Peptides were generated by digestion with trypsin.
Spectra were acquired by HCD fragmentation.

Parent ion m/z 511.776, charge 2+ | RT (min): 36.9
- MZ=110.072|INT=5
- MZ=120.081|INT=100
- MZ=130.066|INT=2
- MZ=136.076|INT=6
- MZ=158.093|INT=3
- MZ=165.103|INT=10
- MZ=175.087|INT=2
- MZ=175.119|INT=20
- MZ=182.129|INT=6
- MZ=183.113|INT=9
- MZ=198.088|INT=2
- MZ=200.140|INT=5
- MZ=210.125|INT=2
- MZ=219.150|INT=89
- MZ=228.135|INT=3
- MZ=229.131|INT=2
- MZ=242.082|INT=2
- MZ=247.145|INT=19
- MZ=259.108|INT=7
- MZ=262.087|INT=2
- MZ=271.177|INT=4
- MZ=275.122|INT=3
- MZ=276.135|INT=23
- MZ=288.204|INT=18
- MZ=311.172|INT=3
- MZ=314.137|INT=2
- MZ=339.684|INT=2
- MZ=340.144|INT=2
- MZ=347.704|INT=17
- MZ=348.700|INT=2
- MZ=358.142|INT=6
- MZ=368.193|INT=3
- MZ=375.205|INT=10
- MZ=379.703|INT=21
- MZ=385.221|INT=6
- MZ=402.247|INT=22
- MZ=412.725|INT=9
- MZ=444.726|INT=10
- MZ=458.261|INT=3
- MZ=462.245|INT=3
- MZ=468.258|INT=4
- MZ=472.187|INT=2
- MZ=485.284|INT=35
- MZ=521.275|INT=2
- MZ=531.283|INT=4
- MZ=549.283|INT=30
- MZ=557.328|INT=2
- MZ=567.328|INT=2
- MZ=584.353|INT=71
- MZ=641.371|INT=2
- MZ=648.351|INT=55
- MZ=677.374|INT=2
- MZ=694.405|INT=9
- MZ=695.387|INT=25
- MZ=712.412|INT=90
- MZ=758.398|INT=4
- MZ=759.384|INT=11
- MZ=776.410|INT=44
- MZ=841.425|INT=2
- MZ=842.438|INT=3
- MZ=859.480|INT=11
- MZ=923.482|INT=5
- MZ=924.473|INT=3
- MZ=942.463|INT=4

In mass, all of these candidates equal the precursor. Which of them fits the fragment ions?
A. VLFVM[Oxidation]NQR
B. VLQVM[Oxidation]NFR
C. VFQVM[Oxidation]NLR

Answer: C

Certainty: confident
Marked peaks: 175.119: y_1+ +R, 288.204: y_2+ +L, 402.247: y_3+ +N, 549.283: y_4+ +M[Oxidation], 648.351: y_5+ +V, 776.410: y_6+ +Q, 923.482: y_7+ +F, 462.245: y_7++, 247.145: b_2+ +VF, 375.205: b_3+ +Q, 158.093: y_1-NH3+, 271.177: y_2-NH3+, 385.221: y_3-NH3+, 485.284: y_4-CH4SO+, 584.353: y_5-CH4SO+, 712.412: y_6-CH4SO+, 759.384: y_6-NH3+, 859.480: y_7-CH4SO+, 229.131: b_2-H2O+, 219.150: a_2+, 200.140: internal QV-CO, 228.135: internal QV, 262.087: internal M[Oxidation]N, 276.135: internal FQ, 120.081: immonium F